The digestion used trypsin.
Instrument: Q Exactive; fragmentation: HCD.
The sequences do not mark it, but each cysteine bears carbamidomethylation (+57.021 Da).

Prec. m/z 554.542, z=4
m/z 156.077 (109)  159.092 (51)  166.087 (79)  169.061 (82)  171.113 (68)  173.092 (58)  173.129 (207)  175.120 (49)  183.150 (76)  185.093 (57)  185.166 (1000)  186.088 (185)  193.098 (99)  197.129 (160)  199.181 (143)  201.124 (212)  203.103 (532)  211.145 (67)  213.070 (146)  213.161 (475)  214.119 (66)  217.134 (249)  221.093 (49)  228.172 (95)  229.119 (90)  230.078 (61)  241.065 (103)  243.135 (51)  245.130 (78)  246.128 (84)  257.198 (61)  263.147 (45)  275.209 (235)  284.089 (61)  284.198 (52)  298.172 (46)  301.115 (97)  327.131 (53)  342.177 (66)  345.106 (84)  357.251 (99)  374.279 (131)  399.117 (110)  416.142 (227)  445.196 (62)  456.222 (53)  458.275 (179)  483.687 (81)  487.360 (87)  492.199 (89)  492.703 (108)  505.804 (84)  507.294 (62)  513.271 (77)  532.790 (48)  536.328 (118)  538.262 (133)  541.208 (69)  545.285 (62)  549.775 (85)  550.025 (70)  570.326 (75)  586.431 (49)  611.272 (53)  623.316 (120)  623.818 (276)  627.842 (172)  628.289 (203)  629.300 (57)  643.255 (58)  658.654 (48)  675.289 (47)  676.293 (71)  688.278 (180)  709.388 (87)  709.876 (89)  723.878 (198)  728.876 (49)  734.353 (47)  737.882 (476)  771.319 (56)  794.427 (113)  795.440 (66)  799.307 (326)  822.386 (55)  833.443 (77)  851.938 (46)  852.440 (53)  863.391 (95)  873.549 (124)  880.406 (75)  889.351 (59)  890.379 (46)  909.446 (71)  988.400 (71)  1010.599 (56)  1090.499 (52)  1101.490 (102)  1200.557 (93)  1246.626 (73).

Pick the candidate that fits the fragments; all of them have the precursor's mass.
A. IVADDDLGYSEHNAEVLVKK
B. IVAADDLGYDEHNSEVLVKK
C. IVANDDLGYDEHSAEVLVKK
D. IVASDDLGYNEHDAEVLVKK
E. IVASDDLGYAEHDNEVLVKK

(C)
The b and y ions that match come to 6 for A, 6 for B, 17 for C, 6 for D and 6 for E.

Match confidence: confident, 99%
Identified fragments:
a2: 185.166
b2: 213.161
y2-H2O: 257.198
y2: 275.209
b3: 284.198
internal AND: 301.115
internal NDD: 345.106
y3-NH3: 357.251
y3: 374.279
internal ANDD: 416.142
y4: 487.360
y9(2+): 505.804
b5: 513.271
y10(2+): 570.326
y5: 586.431
b6-NH3: 611.272
y11(2+): 627.842
b6: 628.289
y13-H2O(2+): 728.876
y13(2+): 737.882
y14(2+): 794.427
y15(2+): 851.938
y15(2+) iso1: 852.440
y8: 873.549
y16(2+): 909.446
y9: 1010.599